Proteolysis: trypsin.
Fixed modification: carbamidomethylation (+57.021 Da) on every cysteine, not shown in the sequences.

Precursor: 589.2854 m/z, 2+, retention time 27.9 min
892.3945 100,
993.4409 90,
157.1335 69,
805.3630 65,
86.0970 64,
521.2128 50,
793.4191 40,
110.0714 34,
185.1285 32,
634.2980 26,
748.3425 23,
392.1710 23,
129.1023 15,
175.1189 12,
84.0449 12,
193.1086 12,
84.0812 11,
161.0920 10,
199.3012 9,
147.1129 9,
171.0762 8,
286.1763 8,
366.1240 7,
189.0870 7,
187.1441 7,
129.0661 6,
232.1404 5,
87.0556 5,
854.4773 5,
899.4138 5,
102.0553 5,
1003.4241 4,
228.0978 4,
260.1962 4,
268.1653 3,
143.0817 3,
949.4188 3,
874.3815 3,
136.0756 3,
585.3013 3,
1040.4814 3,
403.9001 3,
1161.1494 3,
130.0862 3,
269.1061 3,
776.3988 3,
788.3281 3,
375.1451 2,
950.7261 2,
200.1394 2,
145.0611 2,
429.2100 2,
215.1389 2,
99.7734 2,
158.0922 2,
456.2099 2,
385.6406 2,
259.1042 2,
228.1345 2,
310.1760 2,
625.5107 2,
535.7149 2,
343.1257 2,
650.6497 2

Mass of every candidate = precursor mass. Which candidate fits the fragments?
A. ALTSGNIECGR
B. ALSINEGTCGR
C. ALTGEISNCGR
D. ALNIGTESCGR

Answer: A
Matching b and y ions: 11 for A, 5 for B, 7 for C and 5 for D.

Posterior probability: 99%
Annotation:
175.1189	y1
232.1404	y2
392.1710	y3
521.2128	y4
634.2980	y5
748.3425	y6
805.3630	y7
892.3945	y8
993.4409	y9
185.1285	b2
286.1763	b3
158.0922	y1-NH3
375.1451	y3-NH3
788.3281	y7-NH3
874.3815	y8-H2O
268.1653	b3-H2O
157.1335	a2
145.0611	int SG
161.0920	int TS-CO
171.0762	int TS-H2O
187.1441	int LT-CO
189.0870	int TS
200.1394	int NI-CO
215.1389	int LT
228.1345	int NI
259.1042	int SGN
84.0449	immonium E-H2O
86.0970	immonium L/I
87.0556	immonium N
102.0553	immonium E